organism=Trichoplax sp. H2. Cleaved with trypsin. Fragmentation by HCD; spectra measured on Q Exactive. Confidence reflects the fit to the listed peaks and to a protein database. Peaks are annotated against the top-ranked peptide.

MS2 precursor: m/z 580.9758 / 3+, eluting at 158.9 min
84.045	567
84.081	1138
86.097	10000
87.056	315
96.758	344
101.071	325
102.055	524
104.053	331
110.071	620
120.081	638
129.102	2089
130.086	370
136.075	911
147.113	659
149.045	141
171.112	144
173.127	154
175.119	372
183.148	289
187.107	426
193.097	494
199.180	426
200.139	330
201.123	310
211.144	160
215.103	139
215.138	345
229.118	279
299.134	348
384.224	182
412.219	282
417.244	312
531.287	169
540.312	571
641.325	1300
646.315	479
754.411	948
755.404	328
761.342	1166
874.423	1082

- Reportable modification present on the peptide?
  Modifications to report: none.

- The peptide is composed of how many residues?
  A total of 16 residues.

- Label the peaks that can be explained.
  84.081  immonium K-NH3
86.097  immonium L/I
87.056  immonium N
129.102  y_1-H2O
130.086  y_1-NH3
147.113  y_1
187.107  a_2
201.123  int(LD-CO)
215.103  b_2
229.118  int(LD)
299.134  int(PSN)
412.219  int(PSNI)
417.244  y_4
531.287  y_5
641.325  b_6
646.315  y_6
754.411  b_7
755.404  y_14-NH3++
761.342  y_7
874.423  y_8

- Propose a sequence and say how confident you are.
    DVKPSNILLDDNGNVK (very strong, 99%)

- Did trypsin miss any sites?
  There are none.

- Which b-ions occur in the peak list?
  b2, b6 and b7.